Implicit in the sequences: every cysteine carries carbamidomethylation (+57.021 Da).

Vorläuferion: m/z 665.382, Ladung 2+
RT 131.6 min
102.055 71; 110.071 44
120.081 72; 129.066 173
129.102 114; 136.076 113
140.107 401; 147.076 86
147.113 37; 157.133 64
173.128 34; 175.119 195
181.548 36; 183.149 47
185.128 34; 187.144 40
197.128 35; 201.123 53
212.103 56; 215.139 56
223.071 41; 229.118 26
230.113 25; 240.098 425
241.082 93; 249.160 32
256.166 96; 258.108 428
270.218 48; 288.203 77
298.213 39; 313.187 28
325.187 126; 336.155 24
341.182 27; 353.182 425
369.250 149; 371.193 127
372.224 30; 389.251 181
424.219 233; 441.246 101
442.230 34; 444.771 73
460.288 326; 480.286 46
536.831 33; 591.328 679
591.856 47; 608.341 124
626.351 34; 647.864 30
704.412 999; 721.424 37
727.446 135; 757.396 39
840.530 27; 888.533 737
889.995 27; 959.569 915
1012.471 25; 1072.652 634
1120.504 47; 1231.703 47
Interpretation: EQLAK[Propionyl]LMATLR
Confidence: 90%
PTMs: propionylation on K5
Calculated mass: 1328.7486 Da
Share of listed intensity explained: 79%
Bond coverage: 9 of 10
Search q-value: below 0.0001
From protein: Myosin-9 (MYH9, P35579)
Position in protein: 652-662
Taxon: Homo sapiens
Measured neutral mass: 1328.749 Da
Order not shown by the fragments: E1-Q2
Peak assignments: y(6) at 704.412, y(8) at 959.569, y(7) at 888.533, y(5) at 591.328, y(9) at 1072.652, b(2) at 258.108, b(2)-H2O at 240.098, b(3)-H2O at 353.182, y(4) at 460.288, b(4)-H2O at 424.219, y(1) at 175.119, y(3) at 389.251, int(LAK[Propionyl]) at 369.250, b(3) at 371.193, b(5)-H2O at 608.341, int(AK[Propionyl]) at 256.166, b(2)-NH3 at 241.082, y(2) at 288.203, y(7)++ at 444.771, a(1) at 102.055, int(LA-CO) at 157.133, int(TL) at 215.139, int(K[Propionyl]L-CO) at 270.218, y(10)-H2O++ at 591.856, y(8)++ at 480.286, int(TL-CO) at 187.144, int(K[Propionyl]L) at 298.213, b(6)-H2O at 721.424, int(TL-H2O) at 197.128, int(LA) at 185.128, b(4) at 442.230, b(5) at 626.351, y(9)++ at 536.831, y(3)-NH3 at 372.224, int(QLA) at 313.187, a(2) at 230.113

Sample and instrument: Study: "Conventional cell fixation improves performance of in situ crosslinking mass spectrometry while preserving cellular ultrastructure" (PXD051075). The study covers Escherichia coli and Homo sapiens. Conditions of this sample: strain: A549; material: cells; treatment: no fixation; dose: 1 mM labeling reagent; time: 30 min labeling; medium: Ham's F-12K with 10% FBS. The proteins underwent trypsin digestion. The mass spectrometer used was Orbitrap Eclipse, with HCD as the fragmentation method.